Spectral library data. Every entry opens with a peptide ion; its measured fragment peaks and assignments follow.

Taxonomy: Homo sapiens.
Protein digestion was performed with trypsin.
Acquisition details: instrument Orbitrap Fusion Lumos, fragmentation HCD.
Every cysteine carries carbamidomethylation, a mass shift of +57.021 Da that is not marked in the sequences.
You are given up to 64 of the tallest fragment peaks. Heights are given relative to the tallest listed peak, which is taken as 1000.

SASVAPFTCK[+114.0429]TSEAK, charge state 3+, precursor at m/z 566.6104
141.102, 73 int(AP-CO);
159.076, 213 b2;
159.112, 195 int(SV-CO);
169.096, 60 int(AP);
178.215, 431;
187.108, 198 int(SV);
217.133, 65;
218.149, 166 y2;
228.098, 119 b3-H2O;
234.899, 60;
246.109, 83 b3;
258.145, 88 int(ASV);
299.170, 86;
329.040, 55;
391.208, 59;
535.272, 69 y5;
593.285, 69 y9++;
632.798, 75 b11++;
641.810, 1000 y10++;
656.378, 64;
668.318, 96 y11-H2O++;
677.329, 467 y11++;
777.398, 137 y6;
937.438, 108 y7;
1038.487, 338 y8;
1136.502, 101;
1168.537, 66 y9-NH3;
1185.532, 97;
1282.614, 224 y10
Confidence in the match: 99%

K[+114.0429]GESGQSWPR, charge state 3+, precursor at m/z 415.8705
116.071, 75;
129.065, 51;
129.102, 159;
131.638, 46;
131.706, 50;
136.075, 49;
141.102, 106;
147.113, 56;
149.259, 45;
159.078, 51 int(GE-CO);
159.091, 339 immonium W;
161.092, 72;
171.077, 74;
175.119, 333 y1;
178.211, 314;
185.164, 197;
186.087, 70 int(GQ);
187.071, 62 int(GE);
243.146, 81;
246.126, 57 int(SW-CO);
255.145, 366 y2-NH3;
272.172, 1000 y2;
272.203, 105;
274.118, 60 int(SW);
300.168, 100 b2;
301.189, 164;
336.172, 57;
344.976, 232;
429.212, 198 b3;
458.251, 264 y3;
477.229, 82;
516.244, 77 b4;
545.284, 844 y4;
571.819, 61;
573.265, 171 b5;
590.294, 190;
617.327, 220;
650.817, 70;
656.317, 130 y5-NH3;
702.336, 74;
706.456, 117;
713.345, 102 y6-NH3;
788.362, 95 b7;
800.375, 75 y7-NH3
Confidence in the match: 99%